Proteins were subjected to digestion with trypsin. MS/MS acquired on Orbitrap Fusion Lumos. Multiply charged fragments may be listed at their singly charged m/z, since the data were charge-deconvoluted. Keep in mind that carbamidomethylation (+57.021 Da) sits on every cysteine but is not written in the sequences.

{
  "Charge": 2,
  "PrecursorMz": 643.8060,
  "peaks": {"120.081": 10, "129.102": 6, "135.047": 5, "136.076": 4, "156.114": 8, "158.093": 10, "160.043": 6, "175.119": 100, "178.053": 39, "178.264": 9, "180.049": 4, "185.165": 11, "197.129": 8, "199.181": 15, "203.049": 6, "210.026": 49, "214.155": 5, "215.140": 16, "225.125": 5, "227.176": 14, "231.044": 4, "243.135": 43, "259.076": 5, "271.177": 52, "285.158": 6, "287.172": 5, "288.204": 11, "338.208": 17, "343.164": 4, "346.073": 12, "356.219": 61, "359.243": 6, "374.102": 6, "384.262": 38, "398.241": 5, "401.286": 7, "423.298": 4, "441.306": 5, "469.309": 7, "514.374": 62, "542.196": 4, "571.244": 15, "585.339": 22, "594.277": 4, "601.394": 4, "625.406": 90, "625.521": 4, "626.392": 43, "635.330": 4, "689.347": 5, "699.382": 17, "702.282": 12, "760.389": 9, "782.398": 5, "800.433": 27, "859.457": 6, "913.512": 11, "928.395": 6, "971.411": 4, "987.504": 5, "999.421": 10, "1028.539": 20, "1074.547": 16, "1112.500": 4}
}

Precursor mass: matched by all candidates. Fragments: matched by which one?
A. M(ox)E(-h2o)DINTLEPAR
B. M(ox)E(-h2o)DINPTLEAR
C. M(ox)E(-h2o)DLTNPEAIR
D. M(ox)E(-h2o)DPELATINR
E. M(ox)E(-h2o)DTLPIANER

Selected: C, M(ox)E(-h2o)DLTNPEAIR. b and y ions matched to peaks: 9 for A, 7 for B, 13 for C, 6 for D and 7 for E.

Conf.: 0.90
Marked peaks: 175.12 [y1]; 271.18 [y2-NH3]; 800.43 [y7]; 585.34 [y5]; 1028.54 [y9]; 699.38 [y6]; 702.28 [b6]; 288.20 [y2]; 913.51 [y8]; 158.09 [y1-NH3]; 999.42 [b9]; 374.10 [b3]; 359.24 [y3]; 259.08 [b2]; 1112.50 [b10]